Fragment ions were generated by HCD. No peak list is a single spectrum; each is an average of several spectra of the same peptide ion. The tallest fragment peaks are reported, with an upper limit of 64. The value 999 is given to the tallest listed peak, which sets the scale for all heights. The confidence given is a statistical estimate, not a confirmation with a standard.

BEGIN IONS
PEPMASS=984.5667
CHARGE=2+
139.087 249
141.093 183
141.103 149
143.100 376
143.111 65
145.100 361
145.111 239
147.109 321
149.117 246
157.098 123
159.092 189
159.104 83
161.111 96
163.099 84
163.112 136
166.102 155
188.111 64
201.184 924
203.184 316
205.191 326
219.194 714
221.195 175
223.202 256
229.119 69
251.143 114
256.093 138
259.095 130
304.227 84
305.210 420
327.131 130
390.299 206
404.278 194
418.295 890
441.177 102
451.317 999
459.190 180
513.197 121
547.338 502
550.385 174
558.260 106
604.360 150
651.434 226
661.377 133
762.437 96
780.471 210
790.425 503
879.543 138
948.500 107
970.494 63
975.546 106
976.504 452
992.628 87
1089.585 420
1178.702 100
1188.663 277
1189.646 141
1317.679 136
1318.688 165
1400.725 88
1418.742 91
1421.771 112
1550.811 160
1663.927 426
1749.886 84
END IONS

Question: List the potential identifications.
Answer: [iTRAQ8plex]-IEGGEWLVETVK[iTRAQ8plex]
Probability correct: 99%

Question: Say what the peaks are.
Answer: 451.317 y1 +K[iTRAQ8plex] | 550.385 y2 +V | 651.434 y3 +T | 780.471 y4 +E | 879.543 y5 +V | 992.628 y6 +L | 1178.702 y7 +W | 1421.771 y10 +GGE | 1550.811 y11 +E | 418.295 b1 +[iTRAQ8plex]-I | 547.338 b2 +E | 604.360 b3 +G | 661.377 b4 +G | 790.425 b5 +E | 976.504 b6 +W | 1089.585 b7 +L | 1188.663 b8 +V | 1317.679 b9 +E | 1418.742 b10 +T | 1400.725 b10-H2O | 390.299 a1 | 762.437 a5 | 948.500 a6 | 975.546 precursor-H2O++ | 229.119 internal-VE | 159.092 imm(W) | 305.210 whole tag | 1318.688 b9 isotope

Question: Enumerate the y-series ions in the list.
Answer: y1, y2, y3, y4, y5, y6, y7, y10 and y11.

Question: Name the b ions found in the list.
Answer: b1, b2, b3, b4, b5, b6, b7, b8, b9 and b10.

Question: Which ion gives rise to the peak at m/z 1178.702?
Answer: m/z 1178.702 is labelled y7, which refers to the last 7 residues (WLVETVK), charge 1+.